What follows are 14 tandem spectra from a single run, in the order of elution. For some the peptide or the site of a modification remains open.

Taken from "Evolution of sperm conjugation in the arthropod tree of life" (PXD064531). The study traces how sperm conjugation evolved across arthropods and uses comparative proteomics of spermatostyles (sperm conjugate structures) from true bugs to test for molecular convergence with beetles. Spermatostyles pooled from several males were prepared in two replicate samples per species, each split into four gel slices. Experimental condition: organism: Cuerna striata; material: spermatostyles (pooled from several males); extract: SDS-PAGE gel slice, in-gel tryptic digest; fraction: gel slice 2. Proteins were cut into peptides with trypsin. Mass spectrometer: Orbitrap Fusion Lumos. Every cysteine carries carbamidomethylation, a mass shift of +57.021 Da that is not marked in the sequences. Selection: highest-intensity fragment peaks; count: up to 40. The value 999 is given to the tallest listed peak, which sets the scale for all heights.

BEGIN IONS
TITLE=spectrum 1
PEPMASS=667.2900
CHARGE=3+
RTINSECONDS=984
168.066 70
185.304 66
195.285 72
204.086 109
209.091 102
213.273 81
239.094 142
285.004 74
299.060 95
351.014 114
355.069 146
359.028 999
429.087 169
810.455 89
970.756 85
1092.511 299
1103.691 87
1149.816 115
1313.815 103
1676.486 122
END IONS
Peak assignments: nothing assigned
Match: no reliable match

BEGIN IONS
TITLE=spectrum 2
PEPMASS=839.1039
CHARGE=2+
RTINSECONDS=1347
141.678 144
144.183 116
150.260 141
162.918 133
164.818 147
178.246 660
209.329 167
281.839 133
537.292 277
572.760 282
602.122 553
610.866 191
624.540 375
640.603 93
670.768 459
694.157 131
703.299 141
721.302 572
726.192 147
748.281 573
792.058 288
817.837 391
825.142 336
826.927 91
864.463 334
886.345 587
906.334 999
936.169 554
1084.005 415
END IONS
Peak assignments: nothing assigned
Match: not identified

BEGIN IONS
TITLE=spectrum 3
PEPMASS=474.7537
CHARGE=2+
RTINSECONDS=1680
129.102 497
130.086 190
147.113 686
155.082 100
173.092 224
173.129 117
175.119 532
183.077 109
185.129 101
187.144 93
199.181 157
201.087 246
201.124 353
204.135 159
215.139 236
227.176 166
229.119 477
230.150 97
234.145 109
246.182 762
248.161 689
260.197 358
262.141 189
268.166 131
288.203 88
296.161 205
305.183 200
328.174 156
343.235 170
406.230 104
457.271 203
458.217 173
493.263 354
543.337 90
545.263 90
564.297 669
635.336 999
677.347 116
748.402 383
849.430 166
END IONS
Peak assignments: nothing assigned
Match: not identified

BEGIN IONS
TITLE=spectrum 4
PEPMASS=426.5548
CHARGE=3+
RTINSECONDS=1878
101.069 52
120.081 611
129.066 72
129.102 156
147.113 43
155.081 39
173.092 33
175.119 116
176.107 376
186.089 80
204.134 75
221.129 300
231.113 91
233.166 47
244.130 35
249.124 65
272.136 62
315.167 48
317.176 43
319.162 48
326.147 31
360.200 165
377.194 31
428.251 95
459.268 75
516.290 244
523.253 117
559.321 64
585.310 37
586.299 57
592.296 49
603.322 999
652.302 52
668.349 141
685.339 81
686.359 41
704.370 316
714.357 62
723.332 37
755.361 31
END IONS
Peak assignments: nothing assigned
Match: none found
Several fragments fit a peptide of similar m/z: FTSGVANR (2+), giving 175.119 (y1), 249.124 (b2), 360.200 (y3), 459.268 (y4), 516.290 (y5), 603.322 (y6), 704.370 (y7)

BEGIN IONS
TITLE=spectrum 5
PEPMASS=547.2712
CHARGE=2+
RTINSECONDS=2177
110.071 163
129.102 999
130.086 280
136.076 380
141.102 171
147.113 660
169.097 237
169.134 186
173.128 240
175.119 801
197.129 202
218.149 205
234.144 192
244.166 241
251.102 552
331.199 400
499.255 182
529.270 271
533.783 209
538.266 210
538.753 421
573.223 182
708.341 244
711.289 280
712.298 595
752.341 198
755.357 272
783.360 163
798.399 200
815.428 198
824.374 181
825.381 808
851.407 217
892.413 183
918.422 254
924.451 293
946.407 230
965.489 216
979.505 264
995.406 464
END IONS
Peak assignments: nothing assigned
Match: no reliable match

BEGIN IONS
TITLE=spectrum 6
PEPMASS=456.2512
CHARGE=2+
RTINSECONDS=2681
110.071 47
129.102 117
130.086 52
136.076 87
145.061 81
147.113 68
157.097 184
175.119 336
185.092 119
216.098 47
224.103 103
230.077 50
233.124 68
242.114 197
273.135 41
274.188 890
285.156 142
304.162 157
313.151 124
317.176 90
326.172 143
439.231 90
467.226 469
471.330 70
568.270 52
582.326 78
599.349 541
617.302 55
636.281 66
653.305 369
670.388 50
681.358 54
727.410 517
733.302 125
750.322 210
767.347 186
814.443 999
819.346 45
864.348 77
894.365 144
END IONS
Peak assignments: 175.119 (y1 +R), 274.188 (y2 +V), 599.349 (y5 +PLD), 670.388 (y6 +A), 727.410 (y7 +G), 814.443 (y8 +S), 185.092 (b2 +PS), 242.114 (b3 +G), 313.151 (b4 +A), 582.326 (y5-NH3), 224.103 (b3-H2O), 157.097 (a2), 285.156 (a4), 145.061 (internal-SG), 216.098 (internal-SGA), 326.172 (internal-PLD)
Match: PSGAPLDVR - probable, 90%
Calculated mass: 910.4872 Da
Precursor mass error: +0.7 ppm
Order not shown by the fragments: P5-D7

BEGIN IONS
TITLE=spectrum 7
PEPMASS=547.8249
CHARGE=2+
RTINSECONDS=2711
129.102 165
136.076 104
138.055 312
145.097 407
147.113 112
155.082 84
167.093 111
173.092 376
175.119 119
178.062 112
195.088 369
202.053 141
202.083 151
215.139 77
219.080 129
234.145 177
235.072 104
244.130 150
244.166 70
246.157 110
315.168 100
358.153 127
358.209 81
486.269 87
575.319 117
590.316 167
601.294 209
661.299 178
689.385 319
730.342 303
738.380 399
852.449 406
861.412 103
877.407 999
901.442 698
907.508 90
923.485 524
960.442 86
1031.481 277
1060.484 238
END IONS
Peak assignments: nothing assigned
Match: unidentified
Several fragments fit a peptide of similar m/z: TAAYVNSIEK (2+), giving 147.113 (y1), 173.092 (b2), 244.130 (b3), 590.316 (y5), 689.385 (y6), 852.449 (y7), 923.485 (y8)

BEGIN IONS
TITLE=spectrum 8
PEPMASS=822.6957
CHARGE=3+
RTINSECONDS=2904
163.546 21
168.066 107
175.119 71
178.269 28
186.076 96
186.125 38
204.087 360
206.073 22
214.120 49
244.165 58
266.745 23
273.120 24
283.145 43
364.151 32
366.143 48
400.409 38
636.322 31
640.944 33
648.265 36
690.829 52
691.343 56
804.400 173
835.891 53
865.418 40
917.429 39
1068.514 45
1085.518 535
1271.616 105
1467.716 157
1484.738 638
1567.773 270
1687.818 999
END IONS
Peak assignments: nothing assigned
Match: no confident match

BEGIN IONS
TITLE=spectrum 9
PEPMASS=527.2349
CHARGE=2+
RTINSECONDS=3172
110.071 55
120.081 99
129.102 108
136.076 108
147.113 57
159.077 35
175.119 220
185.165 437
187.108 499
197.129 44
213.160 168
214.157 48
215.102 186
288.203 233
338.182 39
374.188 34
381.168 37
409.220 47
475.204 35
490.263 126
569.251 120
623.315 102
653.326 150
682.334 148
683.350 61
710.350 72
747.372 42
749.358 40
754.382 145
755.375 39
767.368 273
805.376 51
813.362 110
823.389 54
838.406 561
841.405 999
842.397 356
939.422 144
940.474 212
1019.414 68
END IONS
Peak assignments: 175.119 (y1 +R), 409.220 (y3 +SF), 569.251 (y4 +C), 682.334 (y5 +L), 939.422 (y7 +PC), 120.081 (imm F)
Match: NPCLCSFR - probable, 90%
Calculated mass: 1052.4532 Da
Precursor mass error: +2.0 ppm
Order not shown by the fragments: P2-C3, S6-F7
Likely interfering peptide: DVAGSGYDLR (2+), giving 215.102 (b2), 288.203 (y2), 623.315 (y5), 710.350 (y6), 767.368 (y7), 838.406 (y8)

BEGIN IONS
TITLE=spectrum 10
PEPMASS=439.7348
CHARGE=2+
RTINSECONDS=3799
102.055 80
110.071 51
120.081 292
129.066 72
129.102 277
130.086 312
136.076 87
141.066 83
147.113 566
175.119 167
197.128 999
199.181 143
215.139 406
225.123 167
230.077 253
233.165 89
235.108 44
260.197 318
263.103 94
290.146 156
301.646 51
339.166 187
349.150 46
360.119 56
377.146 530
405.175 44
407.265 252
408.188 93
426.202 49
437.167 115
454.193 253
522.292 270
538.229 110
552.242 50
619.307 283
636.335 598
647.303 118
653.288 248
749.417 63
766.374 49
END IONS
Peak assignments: 147.113 (y1 +K), 260.197 (y2 +I), 407.265 (y3 +F), 522.292 (y4 +D), 636.335 (y5 +N), 749.417 (y6 +L), 129.102 (y1-H2O), 130.086 (y1-NH3), 619.307 (y5-NH3), 225.123 (b2-H2O), 339.166 (b3-H2O), 454.193 (b4-H2O), 102.055 (a1), 215.139 (a2), 230.077 (internal-ND), 235.108 (internal-DF-CO), 263.103 (internal-DF), 377.146 (internal-NDF), 120.081 (imm F)
Match: ELNDFIK - secure, 99%
Calculated mass: 877.4545 Da
Precursor mass error: +0.6 ppm
Order not shown by the fragments: none

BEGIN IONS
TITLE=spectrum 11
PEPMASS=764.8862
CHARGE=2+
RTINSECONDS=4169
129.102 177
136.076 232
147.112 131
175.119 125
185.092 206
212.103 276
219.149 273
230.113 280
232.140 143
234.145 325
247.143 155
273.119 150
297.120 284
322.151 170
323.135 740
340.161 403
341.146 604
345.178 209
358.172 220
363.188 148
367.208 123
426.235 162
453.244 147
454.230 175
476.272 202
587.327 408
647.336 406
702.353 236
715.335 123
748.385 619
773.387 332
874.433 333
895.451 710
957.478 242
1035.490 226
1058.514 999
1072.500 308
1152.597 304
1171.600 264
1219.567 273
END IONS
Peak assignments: 175.119 (y1 +R), 895.451 (y7), 136.076 (imm Y)
Match: QLYQTLTDYDIR - outside chance, 25%; or RGMGNTPQAQEIAR - outside chance, 5%; or another sequence or form - favoured, 70%
Different peptides fit this precursor.

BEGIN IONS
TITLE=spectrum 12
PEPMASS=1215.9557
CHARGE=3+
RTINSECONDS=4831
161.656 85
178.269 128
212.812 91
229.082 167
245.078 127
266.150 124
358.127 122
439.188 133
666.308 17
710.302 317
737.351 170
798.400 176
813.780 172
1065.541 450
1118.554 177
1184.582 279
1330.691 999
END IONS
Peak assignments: nothing assigned
Match: not identified

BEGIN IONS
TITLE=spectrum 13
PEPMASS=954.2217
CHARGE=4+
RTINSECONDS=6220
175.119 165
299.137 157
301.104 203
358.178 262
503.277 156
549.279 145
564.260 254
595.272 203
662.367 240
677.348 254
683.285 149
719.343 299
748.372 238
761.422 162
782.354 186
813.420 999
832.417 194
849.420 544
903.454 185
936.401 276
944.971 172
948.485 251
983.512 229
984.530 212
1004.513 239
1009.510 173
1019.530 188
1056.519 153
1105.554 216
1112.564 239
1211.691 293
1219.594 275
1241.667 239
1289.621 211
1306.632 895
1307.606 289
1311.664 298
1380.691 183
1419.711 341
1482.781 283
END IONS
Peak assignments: nothing assigned
Match: not identified

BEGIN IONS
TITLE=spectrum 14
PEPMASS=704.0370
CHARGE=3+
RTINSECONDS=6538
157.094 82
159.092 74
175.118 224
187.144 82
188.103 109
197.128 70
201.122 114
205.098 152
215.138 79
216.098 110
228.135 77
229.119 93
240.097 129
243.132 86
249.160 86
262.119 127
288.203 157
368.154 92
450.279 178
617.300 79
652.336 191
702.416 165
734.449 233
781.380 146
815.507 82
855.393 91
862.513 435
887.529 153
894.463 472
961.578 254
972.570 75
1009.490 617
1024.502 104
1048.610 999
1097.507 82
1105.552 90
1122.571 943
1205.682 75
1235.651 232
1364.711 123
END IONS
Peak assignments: nothing assigned
Match: none found